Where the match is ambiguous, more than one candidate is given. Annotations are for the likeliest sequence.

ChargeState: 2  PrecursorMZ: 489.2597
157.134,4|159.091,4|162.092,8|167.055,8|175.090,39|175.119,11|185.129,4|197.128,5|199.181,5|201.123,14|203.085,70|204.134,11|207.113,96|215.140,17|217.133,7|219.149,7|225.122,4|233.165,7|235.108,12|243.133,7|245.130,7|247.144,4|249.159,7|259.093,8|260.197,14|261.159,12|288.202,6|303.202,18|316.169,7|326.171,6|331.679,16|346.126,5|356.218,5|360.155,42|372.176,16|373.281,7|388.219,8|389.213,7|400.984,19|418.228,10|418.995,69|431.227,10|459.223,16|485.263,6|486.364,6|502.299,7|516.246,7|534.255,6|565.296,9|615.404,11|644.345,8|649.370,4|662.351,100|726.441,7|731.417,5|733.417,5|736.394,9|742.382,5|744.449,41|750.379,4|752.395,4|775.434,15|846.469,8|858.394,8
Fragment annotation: 175.090 a2, 203.085 b2, 204.134 y2, 303.202 y3, 316.169 b3, 331.679 y6²⁺, 360.155 int PFD, 388.219 y7²⁺, 418.228 y4, 459.223 int PFDV, 516.246 int PFDVG, 565.296 y5, 644.345 y6-H2O, 662.351 y6, 775.434 y7, 846.469 y8
Best match: MAIPFDVGK
Certainty: secure
Mass error: -0.3 ppm
Bond coverage: 7 of 8
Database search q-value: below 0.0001
Organism: Aquifex aeolicus
Precursor neutral mass: 976.505 Da
Likely co-fragmented peptide: SFEEIILK (2+), giving 235.108 b2, 260.197 y2, 373.281 y3, 486.364 y4, 615.404 y5, 744.449 y6

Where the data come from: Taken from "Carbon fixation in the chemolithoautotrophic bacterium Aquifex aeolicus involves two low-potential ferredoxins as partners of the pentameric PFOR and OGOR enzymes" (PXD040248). The sample comes from Aquifex aeolicus. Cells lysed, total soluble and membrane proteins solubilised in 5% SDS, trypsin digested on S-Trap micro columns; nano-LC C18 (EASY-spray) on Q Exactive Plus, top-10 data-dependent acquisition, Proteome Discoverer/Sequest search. Digestion of the proteins employed trypsin. The technique used to fragment the peptides was HCD.